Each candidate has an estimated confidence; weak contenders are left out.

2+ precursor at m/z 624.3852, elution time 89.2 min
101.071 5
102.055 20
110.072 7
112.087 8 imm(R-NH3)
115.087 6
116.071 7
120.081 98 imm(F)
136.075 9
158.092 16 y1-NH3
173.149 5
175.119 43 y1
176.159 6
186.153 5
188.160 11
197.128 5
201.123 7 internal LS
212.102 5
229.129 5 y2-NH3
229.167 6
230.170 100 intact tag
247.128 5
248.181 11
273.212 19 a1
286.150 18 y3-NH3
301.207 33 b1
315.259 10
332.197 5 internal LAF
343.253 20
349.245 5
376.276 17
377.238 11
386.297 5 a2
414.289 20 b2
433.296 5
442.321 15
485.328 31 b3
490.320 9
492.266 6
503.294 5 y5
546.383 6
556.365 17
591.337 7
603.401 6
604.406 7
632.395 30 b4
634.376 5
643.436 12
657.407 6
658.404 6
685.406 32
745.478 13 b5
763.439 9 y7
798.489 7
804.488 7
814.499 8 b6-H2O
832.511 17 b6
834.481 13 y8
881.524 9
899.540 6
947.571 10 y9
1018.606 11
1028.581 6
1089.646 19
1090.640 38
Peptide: [TMT6plex]-ALAFLSLGAR - 99%
Modified residues: a TMT 6/10/11-plex tag on the N-terminus; Molecular formula: C55[13C]4H99N14[15N]O14; Error: -3.4 ppm; Observed mass: 1246.756 Da; Cleavage: one end was not made by the enzyme; Order not fixed by the main ion series: L7-A9

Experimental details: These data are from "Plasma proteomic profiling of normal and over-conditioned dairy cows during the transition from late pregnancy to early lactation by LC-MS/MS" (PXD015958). The sample derives from Bos taurus. Sample details: strain: Holstein; material: blood plasma. Proteins were subjected to digestion with trypsin. Recorded on Q Exactive Plus.